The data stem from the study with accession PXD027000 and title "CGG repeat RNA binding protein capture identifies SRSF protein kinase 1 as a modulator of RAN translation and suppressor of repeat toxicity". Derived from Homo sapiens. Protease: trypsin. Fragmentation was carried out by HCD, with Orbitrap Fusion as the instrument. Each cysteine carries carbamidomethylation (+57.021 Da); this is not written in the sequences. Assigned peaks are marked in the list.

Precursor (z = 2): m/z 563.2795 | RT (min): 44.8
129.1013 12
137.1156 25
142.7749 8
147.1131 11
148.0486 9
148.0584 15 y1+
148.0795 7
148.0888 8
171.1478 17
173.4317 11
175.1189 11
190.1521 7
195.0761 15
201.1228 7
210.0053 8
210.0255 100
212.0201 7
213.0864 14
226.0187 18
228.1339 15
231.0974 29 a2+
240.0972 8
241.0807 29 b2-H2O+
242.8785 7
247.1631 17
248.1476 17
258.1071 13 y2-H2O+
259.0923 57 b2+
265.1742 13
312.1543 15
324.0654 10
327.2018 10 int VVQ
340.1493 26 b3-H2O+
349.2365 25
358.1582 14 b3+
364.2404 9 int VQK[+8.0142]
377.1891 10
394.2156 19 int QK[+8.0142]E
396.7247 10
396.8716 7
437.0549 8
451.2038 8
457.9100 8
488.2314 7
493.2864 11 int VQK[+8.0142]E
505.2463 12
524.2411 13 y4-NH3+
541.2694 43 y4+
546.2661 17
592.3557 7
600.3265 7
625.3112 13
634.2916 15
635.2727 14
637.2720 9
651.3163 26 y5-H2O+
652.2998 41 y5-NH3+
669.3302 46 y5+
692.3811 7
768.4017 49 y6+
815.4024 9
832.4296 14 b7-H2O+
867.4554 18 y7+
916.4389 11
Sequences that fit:
#1 EEVVQK[+8.0142]EQE: 0.99
Calculated mass: 1124.5441 Da
Precursor error: +0.3 ppm
Matched intensity: 44%
From protein: Eukaryotic translation initiation factor 4H (EIF4H, Q15056)
Location: 240-248
Taxon: Homo sapiens
Neutral mass: 1124.544 Da
Order taken from the database: K6-Q8